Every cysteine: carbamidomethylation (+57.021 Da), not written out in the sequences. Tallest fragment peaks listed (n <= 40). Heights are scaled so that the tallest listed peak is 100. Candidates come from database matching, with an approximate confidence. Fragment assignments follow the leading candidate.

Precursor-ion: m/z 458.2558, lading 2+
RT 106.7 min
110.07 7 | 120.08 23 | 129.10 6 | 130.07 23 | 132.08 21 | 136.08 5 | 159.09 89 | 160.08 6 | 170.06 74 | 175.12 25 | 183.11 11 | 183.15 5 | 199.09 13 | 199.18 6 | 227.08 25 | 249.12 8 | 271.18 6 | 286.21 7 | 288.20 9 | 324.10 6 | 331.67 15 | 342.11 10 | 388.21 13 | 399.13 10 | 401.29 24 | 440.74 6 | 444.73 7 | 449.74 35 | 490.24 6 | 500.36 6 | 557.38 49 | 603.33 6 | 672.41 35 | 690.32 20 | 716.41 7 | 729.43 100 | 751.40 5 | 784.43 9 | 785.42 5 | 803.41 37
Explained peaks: 159.09: imm. W, 175.12: y1, 271.18: y2-NH3, 288.20: y2, 401.29: y3, 449.74: prec-NH3 2+, 500.36: y4, 557.38: y5, 672.41: y6, 729.43: y7
Proposed sequence: WGDGVLLR (prob. 0.99)
Modifications: none; Formula: C42H66N12O11; Cleavages seen: 7 of 7; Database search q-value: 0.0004; Taxon: Gallus gallus; Precursor neutral mass: 914.497 Da; Stretches of unproven order: none

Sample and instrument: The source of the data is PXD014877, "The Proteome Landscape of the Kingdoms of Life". A survey of the proteomes of about 100 taxonomically diverse organisms from all kingdoms of life (bacteria, archaea, protists, fungi, plants, animals), measured with one standardized workflow using a microstructured chromatography column. Eukaryotic digests were split into 8 high-pH reversed-phase fractions, while prokaryotes were measured as single runs. The data are used to compare proteome composition across species and to train peptide property prediction. Conditions of this sample: organism: Gallus gallus; fraction: high-pH fraction 7. The digesting enzyme was trypsin. Run on Q Exactive, fragmented with HCD.